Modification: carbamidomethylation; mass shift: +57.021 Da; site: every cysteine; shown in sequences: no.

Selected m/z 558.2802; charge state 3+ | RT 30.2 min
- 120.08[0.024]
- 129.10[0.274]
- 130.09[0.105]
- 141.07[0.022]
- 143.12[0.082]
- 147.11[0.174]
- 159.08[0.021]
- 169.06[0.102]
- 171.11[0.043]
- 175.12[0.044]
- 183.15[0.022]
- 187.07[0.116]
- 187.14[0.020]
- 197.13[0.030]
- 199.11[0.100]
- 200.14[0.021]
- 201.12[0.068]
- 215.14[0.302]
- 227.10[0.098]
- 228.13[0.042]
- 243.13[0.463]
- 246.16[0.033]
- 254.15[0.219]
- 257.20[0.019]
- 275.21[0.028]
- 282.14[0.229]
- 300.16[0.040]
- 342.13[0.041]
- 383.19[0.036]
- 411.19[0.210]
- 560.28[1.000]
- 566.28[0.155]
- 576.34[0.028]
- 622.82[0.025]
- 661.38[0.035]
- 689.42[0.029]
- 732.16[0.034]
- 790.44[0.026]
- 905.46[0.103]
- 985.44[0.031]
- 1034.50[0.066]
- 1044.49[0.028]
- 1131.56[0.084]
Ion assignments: {"147.11": "y1", "275.21": "y2", "905.46": "y7", "1034.50": "y8", "1131.56": "y9", "566.28": "y9²⁺", "622.82": "y10²⁺", "187.07": "b2", "300.16": "b3", "129.10": "y1-H2O", "130.09": "y1-NH3", "257.20": "y2-H2O", "169.06": "b2-H2O", "282.14": "b3-H2O", "411.19": "b4-H2O", "159.08": "a2", "342.13": "internal-PED"}
Likeliest peptide: EGLELPEDEEEKKK
Probability: 99%
Theoretical neutral mass: 1671.8203 Da; Mass error: -0.9 ppm; Share of listed intensity explained: 38%; Bond coverage: 8 of 13; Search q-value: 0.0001; Neutral mass: 1671.819 Da

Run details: The sample comes from Homo sapiens. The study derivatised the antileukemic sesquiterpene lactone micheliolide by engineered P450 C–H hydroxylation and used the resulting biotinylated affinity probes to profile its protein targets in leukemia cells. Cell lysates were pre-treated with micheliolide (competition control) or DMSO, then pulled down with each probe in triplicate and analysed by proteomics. Proteins were digested with trypsin. Acquired on Q Exactive Plus with HCD.